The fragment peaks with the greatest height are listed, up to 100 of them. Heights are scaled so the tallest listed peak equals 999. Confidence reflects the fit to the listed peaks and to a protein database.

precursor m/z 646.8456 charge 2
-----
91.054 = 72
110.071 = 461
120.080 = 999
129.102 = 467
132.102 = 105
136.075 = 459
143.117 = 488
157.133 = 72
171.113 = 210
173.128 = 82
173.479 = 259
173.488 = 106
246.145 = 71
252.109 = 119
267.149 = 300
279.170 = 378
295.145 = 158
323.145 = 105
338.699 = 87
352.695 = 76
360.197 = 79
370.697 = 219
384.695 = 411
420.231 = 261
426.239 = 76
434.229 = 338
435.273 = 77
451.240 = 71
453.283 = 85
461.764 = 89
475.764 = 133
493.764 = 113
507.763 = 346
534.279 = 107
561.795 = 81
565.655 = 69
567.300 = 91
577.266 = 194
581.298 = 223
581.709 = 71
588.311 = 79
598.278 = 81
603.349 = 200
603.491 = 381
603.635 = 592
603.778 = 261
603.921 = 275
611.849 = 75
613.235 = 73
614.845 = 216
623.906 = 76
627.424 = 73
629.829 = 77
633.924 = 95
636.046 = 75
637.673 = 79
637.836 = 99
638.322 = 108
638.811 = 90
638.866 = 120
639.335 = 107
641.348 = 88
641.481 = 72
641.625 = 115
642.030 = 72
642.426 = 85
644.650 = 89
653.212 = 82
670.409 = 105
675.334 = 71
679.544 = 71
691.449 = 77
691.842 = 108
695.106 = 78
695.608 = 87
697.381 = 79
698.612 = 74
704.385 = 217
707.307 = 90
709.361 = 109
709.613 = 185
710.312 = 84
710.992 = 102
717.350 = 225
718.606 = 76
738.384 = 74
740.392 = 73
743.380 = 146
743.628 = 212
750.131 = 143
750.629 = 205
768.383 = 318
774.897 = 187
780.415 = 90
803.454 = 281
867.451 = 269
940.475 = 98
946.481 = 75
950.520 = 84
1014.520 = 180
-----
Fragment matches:
110.071	imm(H)
120.080	imm(F)
132.102	y(1)
143.117	a(2)
171.113	b(2)
279.170	y(2)
323.145	int ANH
384.695	b(7)^2+
426.239	y(3)
434.229	b(8)^2+
451.240	int KANH
453.283	b(5)-CH4SO
507.763	b(9)^2+
561.795	y(9)^2+
581.298	b(10)^2+
614.845	precursor-CH4SO^2+
637.836	precursor-H2O^2+
704.385	b(7)-CH4SO
740.392	a(7)
768.383	b(7)
803.454	b(8)-CH4SO
867.451	b(8)
950.520	b(9)-CH4SO
1014.520	b(9)
Peptide matches:
- GLM(ox)KANHVFFL (prob. 99%)
Modified residues: oxidation on M3; Elemental formula: C61H93N15O14S; Monoisotopic mass: 1291.6747 Da; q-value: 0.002; Source protein: Acyl-CoA (8-3)-desaturase (FADS1, O60427); Protein positions: 123-133; Protein's organism: Homo sapiens; Observed mass: 1291.677 Da

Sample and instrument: The sample was taken from Homo sapiens. Conditions of this sample: run type: fraction series; strain: SK-N-MC expressing HLA-A*02:01; material: cells; health: Ewing sarcoma; treatment: interferon gamma; dose: 100 IU/mL; time: 24 h; extract: HLA class I peptides (bb7.2 immunoprecipitation); fraction: 5. Keep in mind that nobody digested this sample with a protease before measuring it. Fragmentation was carried out by HCD, with Orbitrap Fusion as the instrument.